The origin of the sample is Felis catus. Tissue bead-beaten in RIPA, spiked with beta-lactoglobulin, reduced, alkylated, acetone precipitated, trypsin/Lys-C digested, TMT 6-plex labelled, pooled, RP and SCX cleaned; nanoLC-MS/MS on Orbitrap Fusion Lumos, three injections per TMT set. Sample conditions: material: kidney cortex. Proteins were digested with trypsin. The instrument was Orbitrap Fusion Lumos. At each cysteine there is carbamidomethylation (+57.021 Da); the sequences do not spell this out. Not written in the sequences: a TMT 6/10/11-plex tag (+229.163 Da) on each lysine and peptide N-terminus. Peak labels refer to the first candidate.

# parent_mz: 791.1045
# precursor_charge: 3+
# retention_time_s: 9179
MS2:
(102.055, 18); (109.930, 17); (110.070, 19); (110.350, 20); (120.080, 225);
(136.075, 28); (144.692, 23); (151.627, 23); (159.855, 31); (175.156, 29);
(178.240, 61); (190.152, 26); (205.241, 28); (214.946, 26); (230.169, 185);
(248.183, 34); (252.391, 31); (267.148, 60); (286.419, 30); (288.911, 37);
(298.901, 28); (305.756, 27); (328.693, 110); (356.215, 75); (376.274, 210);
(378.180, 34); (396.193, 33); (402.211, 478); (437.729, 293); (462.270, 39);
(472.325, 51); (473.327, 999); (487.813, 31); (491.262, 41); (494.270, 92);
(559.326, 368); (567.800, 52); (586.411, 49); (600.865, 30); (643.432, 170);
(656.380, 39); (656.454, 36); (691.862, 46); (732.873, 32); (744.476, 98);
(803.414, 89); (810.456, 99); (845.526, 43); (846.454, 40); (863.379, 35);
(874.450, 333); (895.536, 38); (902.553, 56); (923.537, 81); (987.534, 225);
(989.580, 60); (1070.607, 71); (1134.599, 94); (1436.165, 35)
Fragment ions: 376.274 is y1 +K | 473.327 is y2 +P | 586.411 is y3 +L | 643.432 is y4 +G | 744.476 is y5 +T | 845.526 is y6 +T | 902.553 is y7 +G | 989.580 is y8 +S | 559.326 is b3 +TLD | 656.380 is b4 +P | 803.414 is b5 +M(ox) | 874.450 is b6 +A | 987.534 is b7 +I | 1134.599 is b8 +F | 810.456 is b6-CH4SO | 923.537 is b7-CH4SO | 1070.607 is b8-CH4SO | 846.454 is a6 | 378.180 is int. FFT-H2O | 396.193 is int. FFT | 120.080 is immonium F | 230.169 is whole tag
First choice: TLDPM(ox)AIFFTSGTTGLPK 99%
Elemental formula: C103[13C]8H177N21[15N]2O31S
Theoretical neutral mass: 2370.2911 Da
Explained intensity: 63%
Backbone bonds with an ion: 14 of 17
Protein's organism: Felis catus
Stretches of unproven order: T1-D3, F9-T10